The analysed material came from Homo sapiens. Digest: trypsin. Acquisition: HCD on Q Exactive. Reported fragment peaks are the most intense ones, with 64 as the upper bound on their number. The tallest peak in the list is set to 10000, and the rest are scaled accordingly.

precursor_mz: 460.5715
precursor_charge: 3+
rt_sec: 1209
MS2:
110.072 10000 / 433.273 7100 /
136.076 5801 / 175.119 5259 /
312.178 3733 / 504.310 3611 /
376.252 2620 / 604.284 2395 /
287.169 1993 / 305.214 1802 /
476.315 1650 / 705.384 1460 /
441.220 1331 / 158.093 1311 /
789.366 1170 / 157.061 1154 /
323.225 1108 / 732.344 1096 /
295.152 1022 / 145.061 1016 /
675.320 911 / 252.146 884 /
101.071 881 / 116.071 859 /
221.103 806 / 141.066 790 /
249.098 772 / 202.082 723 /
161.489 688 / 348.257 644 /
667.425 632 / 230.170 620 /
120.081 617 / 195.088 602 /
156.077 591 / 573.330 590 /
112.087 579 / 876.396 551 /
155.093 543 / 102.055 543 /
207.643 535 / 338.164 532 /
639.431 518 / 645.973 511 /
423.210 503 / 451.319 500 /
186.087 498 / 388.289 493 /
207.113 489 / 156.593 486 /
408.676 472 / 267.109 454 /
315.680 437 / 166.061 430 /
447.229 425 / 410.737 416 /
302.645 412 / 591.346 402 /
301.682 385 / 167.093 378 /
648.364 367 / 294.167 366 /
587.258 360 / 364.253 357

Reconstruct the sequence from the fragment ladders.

In neutral form, the 3+ precursor at m/z 460.5715 has a mass of 1378.693 Da.

y ladder, read from the C-terminal end, beginning with water plus a proton (19.018):
y1 175.119: +156.101 = R
y2 312.178: +137.059 = H
y3 441.220: +129.042 = E
y4 604.284: +163.064 = Y
y5 675.320: +71.036 = A
y6 732.344: +57.024 = G
y7 789.366: +57.022 = G
y8 876.396: +87.030 = S
Taking the last y ion from MH+ leaves 503.30 = a gap (could be A + Q, after taking off the terminal +304.21, in either order)

Here is the b series, read from the N-terminus and starting from a proton (1.007):
b1 376.252: +375.245 = A with the terminal +304.21
b2 433.273: +57.021 = G
b3 504.310: +71.037 = A
b4 591.346: +87.036 = S
b5 648.364: +57.018 = G
b6 705.384: +57.020 = G

The matched peptide is (+304.21)-AGASGGAYEHR, calculated mass 1378.691 Da.

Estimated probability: 0.99
Peak labels: immonium H = 110.072 | b2 = 433.273 | immonium Y = 136.076 | y1 = 175.119 | y2 = 312.178 | b3 = 504.310 | b1 = 376.252 | y4 = 604.284 | tag ion = 305.214 | a3 = 476.315 | b6 = 705.384 | y3 = 441.220 | y1-NH3 = 158.093 | y7 = 789.366 | y6 = 732.344 | y2-NH3 = 295.152 | internal SG = 145.061 | y5 = 675.320 | internal EH-H2O = 249.098 | internal SGG = 202.082 | a1 = 348.257 | b4-H2O = 573.330 | immonium R-NH3 = 112.087 | y8 = 876.396 | immonium E = 102.055 | y5^2+ = 338.164 | y3-H2O = 423.210 | internal GGA = 186.087 | y2^2+ = 156.593 | internal EH = 267.109 | y4^2+ = 302.645 | b4 = 591.346 | b5 = 648.364 | y2-H2O = 294.167 | y4-NH3 = 587.258